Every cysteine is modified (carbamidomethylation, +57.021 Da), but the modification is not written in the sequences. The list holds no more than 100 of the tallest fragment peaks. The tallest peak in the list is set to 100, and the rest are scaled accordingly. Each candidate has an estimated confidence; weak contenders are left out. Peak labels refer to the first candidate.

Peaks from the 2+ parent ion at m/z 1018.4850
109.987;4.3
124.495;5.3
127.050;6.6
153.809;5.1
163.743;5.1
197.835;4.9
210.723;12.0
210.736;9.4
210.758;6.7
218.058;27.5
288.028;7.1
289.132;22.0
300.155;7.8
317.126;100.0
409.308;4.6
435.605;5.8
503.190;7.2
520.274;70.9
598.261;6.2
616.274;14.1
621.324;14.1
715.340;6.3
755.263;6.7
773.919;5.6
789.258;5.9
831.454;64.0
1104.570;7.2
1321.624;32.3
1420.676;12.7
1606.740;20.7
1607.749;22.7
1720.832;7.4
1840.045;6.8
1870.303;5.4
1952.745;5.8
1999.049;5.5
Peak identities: 520.27: y4, 621.32: y5, 831.45: y7, 1104.57: y9, 1321.62: y11, 1420.68: y12, 1606.74: y14, 218.06: b2, 317.13: b3, 616.27: b6, 715.34: b7, 598.26: b6-H2O, 289.13: a3, 300.16: internal IGE, 1607.75: y14 isotope
Candidate sequences:
- CGVIGEVGCSWPLTPFEK: very strong
Modified residues: only the fixed ones
Monoisotopic mass: 2034.9543 Da
Precursor mass error: +0.6 ppm
Stretches of unproven order: C1-G2, G5-E6, G8-C9, S10-W11, P12-L13, P15-K18

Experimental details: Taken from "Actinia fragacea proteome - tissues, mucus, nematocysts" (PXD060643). Sampled organism(s): Actinia fragacea. Sample conditions: extract: SDT buffer protein extract, trypsin digest. Digest: trypsin. Mass spectrometer: Q Exactive HF.